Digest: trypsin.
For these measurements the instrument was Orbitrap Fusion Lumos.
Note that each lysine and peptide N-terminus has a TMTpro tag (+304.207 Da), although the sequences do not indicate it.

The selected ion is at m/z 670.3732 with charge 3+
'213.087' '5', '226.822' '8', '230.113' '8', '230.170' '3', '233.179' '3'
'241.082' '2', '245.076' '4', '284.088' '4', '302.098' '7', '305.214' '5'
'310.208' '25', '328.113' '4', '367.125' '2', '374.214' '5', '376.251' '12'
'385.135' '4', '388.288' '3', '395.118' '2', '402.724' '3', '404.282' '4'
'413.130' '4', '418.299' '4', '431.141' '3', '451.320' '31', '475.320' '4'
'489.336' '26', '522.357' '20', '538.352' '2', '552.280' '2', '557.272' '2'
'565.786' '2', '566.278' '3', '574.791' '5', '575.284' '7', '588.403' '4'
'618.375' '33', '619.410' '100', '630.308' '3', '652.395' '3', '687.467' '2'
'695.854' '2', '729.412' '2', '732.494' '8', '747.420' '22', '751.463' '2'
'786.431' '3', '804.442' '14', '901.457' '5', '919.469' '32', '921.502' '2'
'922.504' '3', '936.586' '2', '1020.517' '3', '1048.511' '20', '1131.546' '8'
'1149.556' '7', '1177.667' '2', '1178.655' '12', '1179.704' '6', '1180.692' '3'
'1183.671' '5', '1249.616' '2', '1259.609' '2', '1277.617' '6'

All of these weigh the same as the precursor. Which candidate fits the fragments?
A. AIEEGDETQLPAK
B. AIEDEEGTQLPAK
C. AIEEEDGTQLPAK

The answer is AIEEGDETQLPAK, option A. A count of matched b and y ions gives 14 for A, 11 for B and 12 for C.

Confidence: 99%
Peaks accounted for: 230.113 = TQ internal, 245.076 = DE internal, 284.088 = EGD-H2O internal, 302.098 = EGD internal, 305.214 = whole tag, 310.208 = y3++, 376.251 = b1, 431.141 = EEGD internal, 451.320 = y1, 489.336 = b2, 522.357 = y2, 618.375 = b3, 619.410 = y3, 729.412 = b4-H2O, 732.494 = y4, 747.420 = b4, 786.431 = b5-H2O, 804.442 = b5, 901.457 = b6-H2O, 919.469 = b6, 1020.517 = a7, 1048.511 = b7, 1131.546 = b8-H2O, 1149.556 = b8, 1249.616 = a9, 1259.609 = b9-H2O, 1277.617 = b9